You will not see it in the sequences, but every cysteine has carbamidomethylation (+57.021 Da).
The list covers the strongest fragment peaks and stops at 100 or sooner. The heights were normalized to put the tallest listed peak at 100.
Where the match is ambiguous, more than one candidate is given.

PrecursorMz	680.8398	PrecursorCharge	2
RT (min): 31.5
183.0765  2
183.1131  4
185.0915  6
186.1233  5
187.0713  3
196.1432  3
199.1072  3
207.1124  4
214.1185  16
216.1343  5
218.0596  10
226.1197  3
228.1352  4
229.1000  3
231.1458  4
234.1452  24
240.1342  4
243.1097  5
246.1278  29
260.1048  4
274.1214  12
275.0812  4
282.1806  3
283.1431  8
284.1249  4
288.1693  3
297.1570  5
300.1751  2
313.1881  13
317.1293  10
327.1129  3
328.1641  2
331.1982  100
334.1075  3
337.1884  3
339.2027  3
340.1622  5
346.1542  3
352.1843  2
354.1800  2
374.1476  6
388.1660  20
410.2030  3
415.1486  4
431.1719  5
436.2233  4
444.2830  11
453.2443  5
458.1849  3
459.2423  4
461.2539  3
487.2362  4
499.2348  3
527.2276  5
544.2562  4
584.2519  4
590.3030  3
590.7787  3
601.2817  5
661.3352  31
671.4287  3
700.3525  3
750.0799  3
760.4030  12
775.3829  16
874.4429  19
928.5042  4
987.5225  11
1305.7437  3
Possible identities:
1) GGVCLNVGCIPSK (99%)
Modifications: only the fixed ones
Precursor error: +0.8 ppm
Matched intensity: 70%
Bonds covered: 8 of 12
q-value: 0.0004
Measured neutral mass: 1359.665 Da
Specificity: one end was not made by the enzyme
Order not shown by the fragments: G1-V3, G8-C9, S12-K13
Assigned peaks:
234.1452	y2 +SK
331.1982	y3 +P
444.2830	y4 +I
661.3352	y6 +GC
760.4030	y7 +V
874.4429	y8 +N
987.5225	y9 +L
214.1185	b3 +GGV
374.1476	b4 +C
487.2362	b5 +L
601.2817	b6 +N
700.3525	b7 +V
216.1343	y2-H2O
313.1881	y3-H2O
584.2519	b6-NH3
186.1233	a3
346.1542	a4
459.2423	a5
185.0915	PS internal
218.0596	GC internal
228.1352	LN internal
246.1278	CL-CO internal
260.1048	VC internal
274.1214	CL internal
317.1293	GVC internal
388.1660	CLN internal
431.1719	NVGC internal

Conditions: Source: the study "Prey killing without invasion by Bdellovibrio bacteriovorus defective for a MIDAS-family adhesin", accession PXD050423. Protease: trypsin. MS/MS on Q Exactive, fragmentation by HCD.